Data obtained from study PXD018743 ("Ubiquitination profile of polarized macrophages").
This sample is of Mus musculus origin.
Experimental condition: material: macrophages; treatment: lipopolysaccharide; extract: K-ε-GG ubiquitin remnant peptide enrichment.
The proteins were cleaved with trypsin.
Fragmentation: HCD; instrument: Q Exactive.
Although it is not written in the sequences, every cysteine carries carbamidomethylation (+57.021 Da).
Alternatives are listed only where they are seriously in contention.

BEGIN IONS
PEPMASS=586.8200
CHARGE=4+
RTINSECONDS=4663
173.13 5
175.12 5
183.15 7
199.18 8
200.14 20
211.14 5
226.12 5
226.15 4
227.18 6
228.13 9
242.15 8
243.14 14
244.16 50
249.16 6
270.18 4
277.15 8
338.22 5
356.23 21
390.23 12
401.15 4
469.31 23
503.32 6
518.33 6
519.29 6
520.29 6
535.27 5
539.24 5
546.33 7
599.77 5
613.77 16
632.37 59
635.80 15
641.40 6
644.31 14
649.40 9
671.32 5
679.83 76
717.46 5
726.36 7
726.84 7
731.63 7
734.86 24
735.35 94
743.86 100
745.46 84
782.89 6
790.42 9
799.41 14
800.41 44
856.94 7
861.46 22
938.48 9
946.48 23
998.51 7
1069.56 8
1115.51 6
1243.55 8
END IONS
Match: NKILYLIQAW(+31.99)AHAFRNEPK (fairly high)
Monoisotopic mass: 2343.2488 Da
Matched intensity: 80%
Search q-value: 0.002
Measured neutral mass: 2343.251 Da
Order not shown by the fragments: N1-K2, F14-E17, P18-K19
Assignments: int. IL-CO at 199.18, b2-NH3 at 226.12, b4-H2O++ at 226.15, int. IL at 227.18, int. IQ at 242.15, b2 at 243.14, y2 at 244.16, int. LY-CO at 249.16, int. LY at 277.15, b3-H2O at 338.22, b3 at 356.23, int. ILY at 390.23, b4 at 469.31, int. ILYL at 503.32, int. KILY at 518.33, y9++ at 535.27, b5 at 632.37, y10-NH3++ at 635.80, y10++ at 644.31, y11-NH3++ at 671.32, y11++ at 679.83, a6 at 717.46, y12-H2O++ at 734.86, y12-NH3++ at 735.35, y12++ at 743.86, b6 at 745.46, y6 at 790.42, y13++ at 800.41, y14++ at 856.94, y7 at 861.46, y15++ at 938.48, y8 at 998.51, y9 at 1069.56